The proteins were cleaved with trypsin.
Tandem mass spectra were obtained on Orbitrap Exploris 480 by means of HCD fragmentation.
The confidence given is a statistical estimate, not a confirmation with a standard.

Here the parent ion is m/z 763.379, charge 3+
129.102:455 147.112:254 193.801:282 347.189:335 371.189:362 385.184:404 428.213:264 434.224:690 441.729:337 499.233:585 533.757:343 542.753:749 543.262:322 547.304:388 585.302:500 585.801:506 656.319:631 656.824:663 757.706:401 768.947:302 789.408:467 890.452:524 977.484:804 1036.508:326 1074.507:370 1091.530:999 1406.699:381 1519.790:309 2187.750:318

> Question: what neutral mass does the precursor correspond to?
Take the m/z, subtract 1.00728, multiply what remains by 3, and you get 2287.115 Da.

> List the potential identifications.
M(ox)KVQHEIDSLNSTNQLSAEK, 99%

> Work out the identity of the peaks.
y1-H2O+ at 129.102 | y1+ at 147.112 | y3+ at 347.189 | b6++ at 385.184 | y4+ at 434.224 | b7++ at 441.729 | b8++ at 499.233 | b9-H2O++ at 533.757 | b9++ at 542.753 | y5+ at 547.304 | b11++ at 656.319 | b11++ iso1 at 656.824 | parent-NH3+++ at 757.706 | y7+ at 789.408 | y8+ at 890.452 | y9+ at 977.484 | y10-NH3+ at 1074.507 | y10+ at 1091.530 | y13+ at 1406.699